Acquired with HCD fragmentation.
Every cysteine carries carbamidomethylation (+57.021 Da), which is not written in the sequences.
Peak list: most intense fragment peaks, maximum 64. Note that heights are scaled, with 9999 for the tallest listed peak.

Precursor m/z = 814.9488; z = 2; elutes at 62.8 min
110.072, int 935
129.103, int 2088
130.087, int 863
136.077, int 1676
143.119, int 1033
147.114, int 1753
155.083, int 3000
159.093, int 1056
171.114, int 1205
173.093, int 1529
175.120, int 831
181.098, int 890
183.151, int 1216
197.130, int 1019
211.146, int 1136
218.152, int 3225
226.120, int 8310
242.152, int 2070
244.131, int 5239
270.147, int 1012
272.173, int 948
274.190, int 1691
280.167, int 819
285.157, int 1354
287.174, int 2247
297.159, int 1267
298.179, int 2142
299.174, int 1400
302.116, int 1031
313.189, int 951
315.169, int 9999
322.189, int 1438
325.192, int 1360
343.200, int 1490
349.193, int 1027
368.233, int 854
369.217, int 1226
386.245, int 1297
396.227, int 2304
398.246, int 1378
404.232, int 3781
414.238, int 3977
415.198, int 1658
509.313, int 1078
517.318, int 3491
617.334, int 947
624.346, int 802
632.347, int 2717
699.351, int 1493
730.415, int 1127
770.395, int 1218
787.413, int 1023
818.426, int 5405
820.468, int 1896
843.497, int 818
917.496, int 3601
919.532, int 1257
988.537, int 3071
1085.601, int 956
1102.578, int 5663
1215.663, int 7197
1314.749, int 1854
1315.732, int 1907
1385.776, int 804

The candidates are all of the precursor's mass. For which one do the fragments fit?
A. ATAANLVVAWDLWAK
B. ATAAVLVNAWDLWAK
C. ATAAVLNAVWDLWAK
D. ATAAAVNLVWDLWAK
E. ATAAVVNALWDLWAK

Candidate C.

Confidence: firm
Peak labels:
129.10  y1-18
130.09  y1-17
143.12  internal AV-28
147.11  y1
155.08  b2-18
159.09  imm W
171.11  internal AV
173.09  b2
218.15  y2
226.12  b3-18
242.15  internal AAV
244.13  b3
285.16  internal NAV
287.17  a4
297.16  b4-18
299.17  internal LNA
302.12  internal WD
315.17  b4
343.20  internal TAAV
386.25  a5
396.23  b5-18
398.25  internal AVLN
404.23  y3
414.24  b5
415.20  internal WDL
509.31  b6-18
517.32  y4
624.35  b7-17
632.35  y5
818.43  y6
917.50  y7
988.54  y8
1102.58  y9
1215.66  y10
1385.78  y12